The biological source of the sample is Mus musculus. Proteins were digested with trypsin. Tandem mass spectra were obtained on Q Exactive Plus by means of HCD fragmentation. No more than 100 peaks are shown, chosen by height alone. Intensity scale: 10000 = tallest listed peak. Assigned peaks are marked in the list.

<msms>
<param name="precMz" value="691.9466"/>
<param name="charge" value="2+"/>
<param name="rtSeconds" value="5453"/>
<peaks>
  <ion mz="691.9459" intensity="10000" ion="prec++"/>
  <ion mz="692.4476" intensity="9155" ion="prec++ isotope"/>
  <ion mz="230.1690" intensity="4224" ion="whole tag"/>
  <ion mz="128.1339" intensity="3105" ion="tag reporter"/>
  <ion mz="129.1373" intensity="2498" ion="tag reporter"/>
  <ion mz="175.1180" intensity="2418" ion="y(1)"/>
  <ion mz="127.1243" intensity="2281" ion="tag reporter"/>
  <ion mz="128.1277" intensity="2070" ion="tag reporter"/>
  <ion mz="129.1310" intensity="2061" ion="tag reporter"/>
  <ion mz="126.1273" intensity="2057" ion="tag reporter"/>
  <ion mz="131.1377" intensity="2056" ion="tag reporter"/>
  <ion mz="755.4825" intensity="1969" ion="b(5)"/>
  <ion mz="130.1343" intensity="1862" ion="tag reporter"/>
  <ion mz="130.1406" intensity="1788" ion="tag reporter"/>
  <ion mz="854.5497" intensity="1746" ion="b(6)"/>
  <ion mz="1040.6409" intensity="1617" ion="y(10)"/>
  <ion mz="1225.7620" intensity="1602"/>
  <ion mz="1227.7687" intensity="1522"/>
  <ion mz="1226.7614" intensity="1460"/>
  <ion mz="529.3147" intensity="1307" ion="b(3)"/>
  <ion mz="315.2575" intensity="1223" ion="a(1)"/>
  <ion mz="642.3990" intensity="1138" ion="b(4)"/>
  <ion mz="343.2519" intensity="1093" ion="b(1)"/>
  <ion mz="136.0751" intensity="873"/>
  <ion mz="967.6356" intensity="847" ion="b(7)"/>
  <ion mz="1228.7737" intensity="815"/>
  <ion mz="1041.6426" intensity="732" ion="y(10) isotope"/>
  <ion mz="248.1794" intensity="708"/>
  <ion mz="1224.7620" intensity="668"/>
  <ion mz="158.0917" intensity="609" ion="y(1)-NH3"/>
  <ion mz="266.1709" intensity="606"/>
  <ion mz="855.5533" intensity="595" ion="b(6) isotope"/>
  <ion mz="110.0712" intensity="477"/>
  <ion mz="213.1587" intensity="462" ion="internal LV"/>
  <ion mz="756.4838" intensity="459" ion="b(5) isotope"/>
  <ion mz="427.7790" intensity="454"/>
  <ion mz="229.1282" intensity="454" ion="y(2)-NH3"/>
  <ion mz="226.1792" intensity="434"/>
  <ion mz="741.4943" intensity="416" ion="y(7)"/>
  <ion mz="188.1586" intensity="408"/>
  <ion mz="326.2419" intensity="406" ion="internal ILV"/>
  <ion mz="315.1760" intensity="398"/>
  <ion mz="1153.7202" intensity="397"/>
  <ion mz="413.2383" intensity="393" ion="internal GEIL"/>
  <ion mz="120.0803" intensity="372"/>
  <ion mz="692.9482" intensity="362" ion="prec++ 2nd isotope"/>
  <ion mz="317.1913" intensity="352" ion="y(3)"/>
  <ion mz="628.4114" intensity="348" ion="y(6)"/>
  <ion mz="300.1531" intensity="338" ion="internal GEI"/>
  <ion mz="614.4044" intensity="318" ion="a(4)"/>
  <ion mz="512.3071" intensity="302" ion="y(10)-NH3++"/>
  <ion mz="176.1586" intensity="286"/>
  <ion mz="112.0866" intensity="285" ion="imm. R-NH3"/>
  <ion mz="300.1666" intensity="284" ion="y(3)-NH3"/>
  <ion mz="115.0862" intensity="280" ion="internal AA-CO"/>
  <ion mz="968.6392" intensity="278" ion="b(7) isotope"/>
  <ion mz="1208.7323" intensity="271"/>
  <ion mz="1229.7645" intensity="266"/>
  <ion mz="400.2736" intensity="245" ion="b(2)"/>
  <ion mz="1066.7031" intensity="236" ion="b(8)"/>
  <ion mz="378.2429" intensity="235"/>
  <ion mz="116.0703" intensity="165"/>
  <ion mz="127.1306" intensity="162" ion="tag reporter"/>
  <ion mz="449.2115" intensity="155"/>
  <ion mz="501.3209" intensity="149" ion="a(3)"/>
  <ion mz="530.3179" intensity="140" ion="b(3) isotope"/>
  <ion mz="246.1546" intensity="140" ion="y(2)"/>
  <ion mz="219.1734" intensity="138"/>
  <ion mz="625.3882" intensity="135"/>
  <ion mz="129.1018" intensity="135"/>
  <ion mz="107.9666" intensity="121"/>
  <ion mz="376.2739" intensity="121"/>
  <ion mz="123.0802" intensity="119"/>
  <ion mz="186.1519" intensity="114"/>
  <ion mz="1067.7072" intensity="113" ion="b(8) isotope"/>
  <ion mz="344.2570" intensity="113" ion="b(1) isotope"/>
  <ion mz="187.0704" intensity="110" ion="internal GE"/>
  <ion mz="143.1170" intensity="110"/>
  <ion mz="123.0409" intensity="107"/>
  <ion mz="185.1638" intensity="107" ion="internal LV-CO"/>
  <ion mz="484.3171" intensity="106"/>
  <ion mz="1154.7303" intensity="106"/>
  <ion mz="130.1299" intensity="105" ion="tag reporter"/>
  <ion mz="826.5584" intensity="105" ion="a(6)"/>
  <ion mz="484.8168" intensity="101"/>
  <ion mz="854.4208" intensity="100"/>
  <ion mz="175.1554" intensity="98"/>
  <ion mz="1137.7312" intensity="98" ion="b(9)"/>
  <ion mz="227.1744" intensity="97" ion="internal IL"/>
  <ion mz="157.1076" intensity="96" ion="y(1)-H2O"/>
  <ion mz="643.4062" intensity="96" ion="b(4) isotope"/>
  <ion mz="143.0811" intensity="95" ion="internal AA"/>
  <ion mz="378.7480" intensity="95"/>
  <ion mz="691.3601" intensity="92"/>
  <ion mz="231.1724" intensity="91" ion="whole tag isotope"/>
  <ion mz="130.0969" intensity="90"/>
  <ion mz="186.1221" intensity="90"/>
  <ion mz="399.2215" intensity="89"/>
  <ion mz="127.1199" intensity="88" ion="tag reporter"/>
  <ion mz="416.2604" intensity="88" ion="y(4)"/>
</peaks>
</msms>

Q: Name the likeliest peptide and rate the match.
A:
1. [TMT6plex]-IGEILVLVAAR	99%